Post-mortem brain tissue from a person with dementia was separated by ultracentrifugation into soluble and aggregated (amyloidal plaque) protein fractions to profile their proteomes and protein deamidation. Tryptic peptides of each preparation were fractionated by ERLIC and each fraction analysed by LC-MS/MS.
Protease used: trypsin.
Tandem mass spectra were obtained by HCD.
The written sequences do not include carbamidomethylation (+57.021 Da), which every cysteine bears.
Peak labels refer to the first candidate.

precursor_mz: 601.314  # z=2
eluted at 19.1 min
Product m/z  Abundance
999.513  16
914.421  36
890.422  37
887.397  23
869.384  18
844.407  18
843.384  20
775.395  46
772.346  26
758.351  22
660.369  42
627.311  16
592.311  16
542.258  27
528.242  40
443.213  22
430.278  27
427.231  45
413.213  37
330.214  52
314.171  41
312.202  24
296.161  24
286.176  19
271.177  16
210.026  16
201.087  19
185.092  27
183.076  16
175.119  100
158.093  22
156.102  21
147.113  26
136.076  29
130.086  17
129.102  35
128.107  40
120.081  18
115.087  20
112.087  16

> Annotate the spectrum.
immonium R-NH3 (112.087), a1 (128.107), b1 (156.102), y1-NH3 (158.093), y1 (175.119), EA-H2O internal (183.076), EA internal (201.087), y2-NH3 (271.177), b2 (312.202), b3 (427.231), y4 (430.278), b4 (542.258), precursor-H2O++ (592.311), y6 (660.369), b6 (772.346), y7 (775.395), b7 (843.384), y8 (890.422), b8 (914.421)

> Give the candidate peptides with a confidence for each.
1. (ac)-LRDDTEAAIR, probability 99%

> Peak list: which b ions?
b1, b2, b3, b4, b6, b7 and b8.

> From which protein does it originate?
Neurofilament medium polypeptide (NEFM, P07197), residues 195 to 204.